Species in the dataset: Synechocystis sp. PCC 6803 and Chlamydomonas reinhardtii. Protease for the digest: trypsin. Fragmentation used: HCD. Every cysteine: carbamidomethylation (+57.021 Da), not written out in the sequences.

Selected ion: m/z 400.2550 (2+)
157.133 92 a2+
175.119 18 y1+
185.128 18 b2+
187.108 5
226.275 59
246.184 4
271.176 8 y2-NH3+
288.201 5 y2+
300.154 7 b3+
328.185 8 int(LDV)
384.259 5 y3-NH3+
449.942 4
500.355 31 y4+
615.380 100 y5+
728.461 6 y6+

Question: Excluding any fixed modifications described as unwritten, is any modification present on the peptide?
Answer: The answer is no.

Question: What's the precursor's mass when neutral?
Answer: From (m/z − 1.00728) × 2 we get 798.495 Da.

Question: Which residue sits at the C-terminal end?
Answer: R, that is, arginine.

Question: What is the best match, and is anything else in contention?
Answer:
1. ALDVLLR (confidence 98%)

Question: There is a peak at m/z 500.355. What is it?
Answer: Peak at m/z 500.355, assigned y4+: the last 4 residues (VLLR), charge 1+.

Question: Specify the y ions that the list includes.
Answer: y1, y2, y4, y5 and y6.